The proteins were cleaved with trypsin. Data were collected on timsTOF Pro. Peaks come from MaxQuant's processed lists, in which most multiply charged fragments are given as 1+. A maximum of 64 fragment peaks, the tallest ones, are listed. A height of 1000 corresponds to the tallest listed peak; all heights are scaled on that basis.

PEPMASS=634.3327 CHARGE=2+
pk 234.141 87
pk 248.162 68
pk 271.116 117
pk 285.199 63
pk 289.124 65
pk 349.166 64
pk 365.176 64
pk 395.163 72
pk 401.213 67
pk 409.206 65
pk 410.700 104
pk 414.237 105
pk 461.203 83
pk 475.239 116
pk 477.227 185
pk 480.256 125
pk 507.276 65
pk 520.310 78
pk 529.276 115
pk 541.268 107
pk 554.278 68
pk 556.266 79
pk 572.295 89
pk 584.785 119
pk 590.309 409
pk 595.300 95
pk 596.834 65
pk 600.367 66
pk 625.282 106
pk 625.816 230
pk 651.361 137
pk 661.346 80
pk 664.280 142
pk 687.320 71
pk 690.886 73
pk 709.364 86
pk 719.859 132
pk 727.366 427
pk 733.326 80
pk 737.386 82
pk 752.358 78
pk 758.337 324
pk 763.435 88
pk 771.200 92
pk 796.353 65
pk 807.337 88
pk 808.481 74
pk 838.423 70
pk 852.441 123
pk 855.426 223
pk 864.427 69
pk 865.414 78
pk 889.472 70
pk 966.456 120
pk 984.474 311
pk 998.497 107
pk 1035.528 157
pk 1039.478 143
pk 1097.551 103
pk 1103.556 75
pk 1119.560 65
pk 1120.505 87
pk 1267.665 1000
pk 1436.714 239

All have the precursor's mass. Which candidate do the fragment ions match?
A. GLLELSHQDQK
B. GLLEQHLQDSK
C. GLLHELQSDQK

Answer: B (GLLEQHLQDSK). Matched b and y ions: 3 for A, 8 for B and 3 for C.

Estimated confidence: almost certain
Assignments: y2 (234.14); y3 (349.17); int(EQH) (395.16); y4 (477.23); y5-H2O (572.30); y5 (590.31); p-NH3^2+ (625.82); y6-H2O (709.36); y6 (727.37); y7 (855.43); y8-H2O (966.46); y8 (984.47); y9 (1097.55)